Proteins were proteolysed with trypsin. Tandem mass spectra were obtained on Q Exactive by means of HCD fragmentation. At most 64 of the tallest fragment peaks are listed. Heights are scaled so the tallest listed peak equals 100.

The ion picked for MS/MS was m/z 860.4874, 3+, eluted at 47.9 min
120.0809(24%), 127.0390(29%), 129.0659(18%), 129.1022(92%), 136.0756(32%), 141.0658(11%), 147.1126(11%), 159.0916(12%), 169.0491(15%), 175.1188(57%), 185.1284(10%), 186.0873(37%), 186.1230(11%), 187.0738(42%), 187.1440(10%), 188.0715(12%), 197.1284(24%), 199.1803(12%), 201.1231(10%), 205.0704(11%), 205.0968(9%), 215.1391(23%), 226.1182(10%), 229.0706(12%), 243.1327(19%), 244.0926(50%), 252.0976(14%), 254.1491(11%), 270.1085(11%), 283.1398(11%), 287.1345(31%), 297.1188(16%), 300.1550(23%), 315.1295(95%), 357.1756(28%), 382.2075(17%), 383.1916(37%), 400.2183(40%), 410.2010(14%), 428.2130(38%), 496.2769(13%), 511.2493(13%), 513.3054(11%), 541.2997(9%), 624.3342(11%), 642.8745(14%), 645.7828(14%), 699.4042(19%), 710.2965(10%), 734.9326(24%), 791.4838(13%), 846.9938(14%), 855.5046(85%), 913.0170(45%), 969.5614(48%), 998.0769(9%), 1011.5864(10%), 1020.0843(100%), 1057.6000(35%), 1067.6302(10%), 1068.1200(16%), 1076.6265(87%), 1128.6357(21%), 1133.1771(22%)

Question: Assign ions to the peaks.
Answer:
- b2, 129.0659
- y1, 175.1188
- LA internal, 185.1284
- b3, 186.0873
- LT-CO internal, 187.1440
- LT-H2O internal, 197.1284
- TV internal, 201.1231
- LT internal, 215.1391
- EI internal, 243.1327
- DQ internal, 244.0926
- a4, 287.1345
- b4-H2O, 297.1188
- GEI internal, 300.1550
- b4, 315.1295
- LDQ internal, 357.1756
- a5, 400.2183
- b5-H2O, 410.2010
- b5, 428.2130
- a6, 513.3054
- b6, 541.2997
- b7-H2O, 624.3342
- y12^2, 642.8745
- y14^2, 734.9326
- y16-NH3^2, 846.9938
- y16^2, 855.5046
- y17^2, 913.0170
- y18^2, 969.5614
- y19^2, 1020.0843
- y10, 1057.6000
- y20-H2O^2, 1067.6302
- y20-NH3^2, 1068.1200
- y20^2, 1076.6265
- y11, 1128.6357
- y21^2, 1133.1771

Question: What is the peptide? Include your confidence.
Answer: AGGEILTLDQLALRAPTGSNTVLLR
Conf.: 0.99

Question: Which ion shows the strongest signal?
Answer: m/z 1020.0843, ion y19^2, the last 19 residues (TLDQLALRAPTGSNTVLLR), charge 2+.